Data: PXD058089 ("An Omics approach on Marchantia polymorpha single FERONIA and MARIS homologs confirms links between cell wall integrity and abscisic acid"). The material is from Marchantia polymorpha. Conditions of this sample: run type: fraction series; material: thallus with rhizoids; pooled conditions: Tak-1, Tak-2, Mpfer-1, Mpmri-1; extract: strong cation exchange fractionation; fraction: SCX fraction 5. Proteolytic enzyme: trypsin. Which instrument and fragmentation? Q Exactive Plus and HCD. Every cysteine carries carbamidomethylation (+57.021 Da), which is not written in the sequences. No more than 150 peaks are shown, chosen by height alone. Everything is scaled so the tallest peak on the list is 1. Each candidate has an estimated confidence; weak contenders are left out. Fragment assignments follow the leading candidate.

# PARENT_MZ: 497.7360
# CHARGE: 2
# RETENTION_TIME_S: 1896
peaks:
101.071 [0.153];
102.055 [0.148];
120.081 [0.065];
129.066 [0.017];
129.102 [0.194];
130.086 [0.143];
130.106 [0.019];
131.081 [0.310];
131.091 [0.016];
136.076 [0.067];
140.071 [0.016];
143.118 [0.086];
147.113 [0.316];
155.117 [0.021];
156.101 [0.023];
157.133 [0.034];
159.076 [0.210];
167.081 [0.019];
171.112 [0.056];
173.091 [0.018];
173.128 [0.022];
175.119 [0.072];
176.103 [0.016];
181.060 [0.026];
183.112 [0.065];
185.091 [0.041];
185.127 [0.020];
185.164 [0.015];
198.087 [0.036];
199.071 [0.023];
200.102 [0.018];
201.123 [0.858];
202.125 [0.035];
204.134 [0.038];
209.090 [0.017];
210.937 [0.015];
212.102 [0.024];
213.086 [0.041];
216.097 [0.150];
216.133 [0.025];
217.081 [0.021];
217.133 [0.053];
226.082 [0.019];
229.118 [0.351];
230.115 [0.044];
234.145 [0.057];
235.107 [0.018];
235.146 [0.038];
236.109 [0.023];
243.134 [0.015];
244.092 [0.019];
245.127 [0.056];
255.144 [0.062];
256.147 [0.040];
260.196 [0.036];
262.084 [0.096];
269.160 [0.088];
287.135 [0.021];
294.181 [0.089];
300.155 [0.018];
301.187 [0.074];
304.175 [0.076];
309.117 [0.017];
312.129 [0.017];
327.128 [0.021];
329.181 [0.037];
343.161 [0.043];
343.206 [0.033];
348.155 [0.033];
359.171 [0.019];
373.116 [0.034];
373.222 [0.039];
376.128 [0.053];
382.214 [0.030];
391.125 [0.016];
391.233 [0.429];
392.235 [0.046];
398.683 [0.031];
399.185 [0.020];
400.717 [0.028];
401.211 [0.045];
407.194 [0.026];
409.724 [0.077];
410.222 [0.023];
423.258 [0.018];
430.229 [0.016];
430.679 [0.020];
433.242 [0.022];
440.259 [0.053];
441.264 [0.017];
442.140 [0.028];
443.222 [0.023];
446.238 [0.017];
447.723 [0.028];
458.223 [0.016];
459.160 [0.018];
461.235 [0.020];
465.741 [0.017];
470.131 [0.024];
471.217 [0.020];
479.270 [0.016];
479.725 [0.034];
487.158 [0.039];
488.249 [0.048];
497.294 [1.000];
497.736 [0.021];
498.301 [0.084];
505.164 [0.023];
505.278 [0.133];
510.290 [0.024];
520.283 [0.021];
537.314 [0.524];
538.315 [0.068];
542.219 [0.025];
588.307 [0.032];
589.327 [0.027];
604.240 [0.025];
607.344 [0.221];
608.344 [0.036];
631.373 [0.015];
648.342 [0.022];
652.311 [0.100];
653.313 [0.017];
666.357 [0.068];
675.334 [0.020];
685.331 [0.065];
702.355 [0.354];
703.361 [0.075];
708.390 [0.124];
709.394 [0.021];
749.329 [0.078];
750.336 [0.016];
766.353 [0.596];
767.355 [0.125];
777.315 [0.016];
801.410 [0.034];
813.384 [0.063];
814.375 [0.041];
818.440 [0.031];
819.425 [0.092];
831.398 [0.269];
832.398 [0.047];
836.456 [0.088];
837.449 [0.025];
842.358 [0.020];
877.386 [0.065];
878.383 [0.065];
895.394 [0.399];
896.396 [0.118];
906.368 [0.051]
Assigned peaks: 102.055 Imm-E | 120.081 Imm-F | 129.102 y(1)-H2O | 130.086 y(1)-NH3 | 130.106 y(1)-H2O 13C | 131.091 y(1)-NH3 13C | 147.113 y(1) | 201.123 a(2) | 202.125 a(2) 13C | 229.118 b(2) | 294.181 y(2) | 343.161 b(3) | 359.171 int(NPF) | 373.116 int(ENM[Oxidation]-H2O) | 373.222 y(3)-H2O | 376.128 int(NM[Oxidation]N) | 391.125 int(ENM[Oxidation]) | 391.233 y(3) | 392.235 y(3) 13C | 488.249 y(4)-NH3 | 497.736 prec^2 | 505.278 y(4) | 604.240 b(5) | 652.311 y(5) | 653.313 y(5) 13C | 702.355 y(6)-CH4SO | 703.361 y(6)-CH4SO 13C | 749.329 y(6)-NH3 | 750.336 y(6)-NH3 13C | 766.353 y(6) | 767.355 y(6) 13C | 831.398 y(7)-CH4SO | 832.398 y(7)-CH4SO 13C | 877.386 y(7)-H2O | 878.383 y(7)-H2O 13C | 895.394 y(7) | 896.396 y(7) 13C
Peptide call: VENM[Oxidation]NPFK (confidence 99%)
Error: -1.5 ppm; Bonds covered: 7 of 7; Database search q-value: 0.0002; Precursor neutral mass: 993.457 Da